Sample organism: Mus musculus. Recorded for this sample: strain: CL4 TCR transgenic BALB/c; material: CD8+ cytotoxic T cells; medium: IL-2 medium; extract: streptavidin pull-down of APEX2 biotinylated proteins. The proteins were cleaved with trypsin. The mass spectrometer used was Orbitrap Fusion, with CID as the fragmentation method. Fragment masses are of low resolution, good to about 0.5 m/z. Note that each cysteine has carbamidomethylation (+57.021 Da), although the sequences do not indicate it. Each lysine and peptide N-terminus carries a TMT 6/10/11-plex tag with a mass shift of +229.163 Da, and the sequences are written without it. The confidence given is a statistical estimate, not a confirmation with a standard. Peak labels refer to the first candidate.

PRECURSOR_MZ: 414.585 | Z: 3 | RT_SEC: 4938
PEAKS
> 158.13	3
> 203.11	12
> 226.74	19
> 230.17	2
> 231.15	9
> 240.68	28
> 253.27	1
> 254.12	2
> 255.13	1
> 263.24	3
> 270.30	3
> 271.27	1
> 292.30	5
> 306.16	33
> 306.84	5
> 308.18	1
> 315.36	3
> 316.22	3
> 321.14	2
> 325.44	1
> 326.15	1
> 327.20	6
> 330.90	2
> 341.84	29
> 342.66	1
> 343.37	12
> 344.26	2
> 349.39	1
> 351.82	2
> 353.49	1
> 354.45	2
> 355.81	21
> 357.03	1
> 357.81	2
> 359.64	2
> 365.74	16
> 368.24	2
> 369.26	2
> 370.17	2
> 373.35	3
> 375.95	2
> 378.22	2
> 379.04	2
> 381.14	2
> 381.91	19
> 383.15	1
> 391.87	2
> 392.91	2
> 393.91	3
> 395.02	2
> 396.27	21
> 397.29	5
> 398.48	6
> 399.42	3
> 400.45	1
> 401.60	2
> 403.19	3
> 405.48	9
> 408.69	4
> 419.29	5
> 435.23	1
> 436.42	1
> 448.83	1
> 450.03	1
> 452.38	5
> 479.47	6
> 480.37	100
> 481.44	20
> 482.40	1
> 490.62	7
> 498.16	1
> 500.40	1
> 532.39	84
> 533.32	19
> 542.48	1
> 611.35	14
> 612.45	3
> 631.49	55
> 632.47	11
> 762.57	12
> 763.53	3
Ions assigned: 240.68 -> b2++; 263.24 -> y2+; 306.16 -> b3++; 315.36 -> a1+; 343.37 -> b1+; 355.81 -> b4++; 381.91 -> y6++; 419.29 -> y3+; 452.38 -> a2+; 480.37 -> b2+; 481.44 -> b2+ 13C; 532.39 -> y4+; 533.32 -> y4+ 13C; 611.35 -> b3+; 612.45 -> b3+ 13C; 631.49 -> y5+; 632.47 -> y5+ 13C; 762.57 -> y6+; 763.53 -> y6+ 13C
Potential peptides:
#1 LHMVLRPF | very strong, 98%
Modified residues: only the fixed ones | Calculated monoisotopic mass: 1240.7317 Da | Explained intensity: 65% | Bonds covered: 6 of 7 | Protein: SWI/SNF-related matrix-associated actin-dependent regulator of chromatin subfamily A member 5 (Smarca5, Q91ZW3) | Position in protein: 383-390 | Observed mass: 1240.733 Da | Order not fixed by the main ion series: P7-F8